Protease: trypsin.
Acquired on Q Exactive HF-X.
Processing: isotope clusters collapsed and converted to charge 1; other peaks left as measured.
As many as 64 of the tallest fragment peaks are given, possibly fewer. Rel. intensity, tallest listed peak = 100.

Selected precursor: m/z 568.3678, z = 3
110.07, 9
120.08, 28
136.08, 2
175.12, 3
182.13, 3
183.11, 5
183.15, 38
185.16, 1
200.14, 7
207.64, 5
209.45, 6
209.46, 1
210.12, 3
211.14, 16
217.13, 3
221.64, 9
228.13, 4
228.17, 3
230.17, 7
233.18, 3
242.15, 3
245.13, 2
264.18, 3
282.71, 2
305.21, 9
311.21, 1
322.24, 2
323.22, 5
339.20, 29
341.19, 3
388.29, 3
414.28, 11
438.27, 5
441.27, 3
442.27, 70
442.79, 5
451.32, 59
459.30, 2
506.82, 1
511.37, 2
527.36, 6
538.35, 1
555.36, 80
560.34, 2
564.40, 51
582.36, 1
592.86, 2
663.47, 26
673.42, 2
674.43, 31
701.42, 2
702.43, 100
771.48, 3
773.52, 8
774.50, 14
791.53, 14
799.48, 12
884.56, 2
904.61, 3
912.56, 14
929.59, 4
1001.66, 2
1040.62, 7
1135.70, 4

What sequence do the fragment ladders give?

The precursor at m/z 568.3678, charge 3+, has a neutral mass of 1702.082 Da.

y ions: C-terminus first, starting mass water plus a proton (19.018):
y1 451.32: +432.30 = K(+304.21)
y2 564.40: +113.08 = L/I
y3 663.47: +99.07 = V
y4 791.53: +128.06 = Q
y5 904.61: +113.08 = L/I
y6 1001.66: +97.05 = P
Step from the final y ion to the whole peptide (MH+): 701.43 = a gap of unknown composition

The b series goes from the N-terminus, and its starting value is a proton (1.007):
b1 442.27: +441.26 = H with the terminal +304.21
b2 555.36: +113.09 = L/I
b3 702.43: +147.07 = F
b4 799.48: +97.05 = P
b5 912.56: +113.08 = L/I
b6 1040.62: +128.06 = Q
From the final b ion to the full peptide (MH+, water subtracted): 644.46 = a gap of unknown composition

Peptide matched to the spectrum: (tmtpro)-HLFPIQVIK(tmtpro), computed mass 1702.079 Da. Telling L from I takes more than these masses.

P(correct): 0.99
Annotation: 110.07 is immonium H | 120.08 is immonium F | 183.15 is PI-CO internal | 200.14 is QV-CO internal | 211.14 is PI internal | 217.13 is FP-CO internal | 221.64 is b1++ | 228.13 is QV internal | 242.15 is IQ internal | 245.13 is FP internal | 282.71 is y2++ | 305.21 is cleaved tag | 339.20 is PIQ internal | 414.28 is a1 | 438.27 is PIQV internal | 442.27 is b1 | 451.32 is y1 | 527.36 is a2 | 555.36 is b2 | 564.40 is y2 | 663.47 is y3 | 674.43 is a3 | 702.43 is b3 | 771.48 is a4 | 773.52 is y4-H2O | 774.50 is y4-NH3 | 791.53 is y4 | 799.48 is b4 | 884.56 is a5 | 904.61 is y5 | 912.56 is b5 | 1001.66 is y6 | 1040.62 is b6